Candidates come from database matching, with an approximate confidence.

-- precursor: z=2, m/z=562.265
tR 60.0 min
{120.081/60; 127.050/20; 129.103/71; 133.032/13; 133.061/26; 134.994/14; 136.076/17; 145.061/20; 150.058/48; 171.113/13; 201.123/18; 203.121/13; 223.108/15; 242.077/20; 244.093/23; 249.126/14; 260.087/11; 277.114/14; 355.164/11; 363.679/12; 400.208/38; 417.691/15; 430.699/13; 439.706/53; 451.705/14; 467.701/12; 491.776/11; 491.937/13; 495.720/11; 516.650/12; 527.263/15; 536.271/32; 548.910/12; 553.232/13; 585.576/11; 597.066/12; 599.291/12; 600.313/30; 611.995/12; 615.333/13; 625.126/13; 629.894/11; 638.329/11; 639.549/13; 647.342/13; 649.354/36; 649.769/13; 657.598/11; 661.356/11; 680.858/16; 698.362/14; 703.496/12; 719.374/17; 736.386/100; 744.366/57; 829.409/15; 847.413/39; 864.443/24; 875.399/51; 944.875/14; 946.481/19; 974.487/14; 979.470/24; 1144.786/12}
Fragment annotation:
127.05,b2-H2O
145.06,b2
150.06,y1
242.08,b3-H2O
249.13,y2
260.09,b3
363.68,b7-H2O++
536.27,y4
649.35,y5
736.39,y6
744.37,b7
847.41,y7-NH3
864.44,y7
875.40,b8
979.47,y8
Rank 1: GSDQSIRMVM
Est. probability: 99%
Elemental formula: C44H78N14O16S2
Theoretical neutral mass: 1122.5162 Da
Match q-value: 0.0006
Neutral mass: 1122.515 Da
Order taken from the database: G1-S2

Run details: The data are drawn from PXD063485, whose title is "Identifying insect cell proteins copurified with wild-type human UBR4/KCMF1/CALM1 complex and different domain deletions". The specimen is from Trichoplusia ni. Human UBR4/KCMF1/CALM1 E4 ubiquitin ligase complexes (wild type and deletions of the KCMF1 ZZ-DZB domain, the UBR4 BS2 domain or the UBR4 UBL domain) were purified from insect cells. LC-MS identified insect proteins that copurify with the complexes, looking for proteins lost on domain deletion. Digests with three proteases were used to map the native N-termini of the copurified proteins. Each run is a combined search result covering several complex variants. Proteins were cut into peptides with Asp-N. Fragmentation by HCD; spectra measured on Orbitrap Exploris 480.